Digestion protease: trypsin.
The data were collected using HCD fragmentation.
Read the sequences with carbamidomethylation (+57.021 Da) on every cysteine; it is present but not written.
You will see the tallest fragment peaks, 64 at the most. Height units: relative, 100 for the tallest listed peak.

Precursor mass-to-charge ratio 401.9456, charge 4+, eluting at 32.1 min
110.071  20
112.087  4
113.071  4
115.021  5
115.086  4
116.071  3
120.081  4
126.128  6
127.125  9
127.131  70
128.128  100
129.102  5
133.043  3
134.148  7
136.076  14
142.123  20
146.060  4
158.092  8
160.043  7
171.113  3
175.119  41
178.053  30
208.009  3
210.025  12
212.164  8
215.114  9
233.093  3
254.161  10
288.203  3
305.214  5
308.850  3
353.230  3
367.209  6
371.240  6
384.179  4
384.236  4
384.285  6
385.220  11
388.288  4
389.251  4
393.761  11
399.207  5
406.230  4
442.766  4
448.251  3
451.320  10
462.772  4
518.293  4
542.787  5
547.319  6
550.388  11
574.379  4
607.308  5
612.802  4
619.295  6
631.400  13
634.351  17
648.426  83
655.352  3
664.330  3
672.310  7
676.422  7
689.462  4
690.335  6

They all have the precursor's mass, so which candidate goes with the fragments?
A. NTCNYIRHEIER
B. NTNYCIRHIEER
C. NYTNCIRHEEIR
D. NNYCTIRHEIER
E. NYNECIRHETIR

E; NYNECIRHETIR. The number of matched b and y ions is 1 for A, 1 for B, 3 for C, 2 for D and 11 for E.

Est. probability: 99%
Identified fragments:
  110.07 Imm-H
  112.09 Imm-R-NH3
  133.04 Imm-C(cam)
  136.08 Imm-Y
  158.09 y1-NH3
  175.12 y1
  288.20 y2
  308.85 y7+++
  371.24 y3-H2O
  389.25 y3
  406.23 y6++
  462.77 y7++
  518.29 y4
  542.79 y8++
  607.31 y9++
  655.35 y5
  664.33 y10++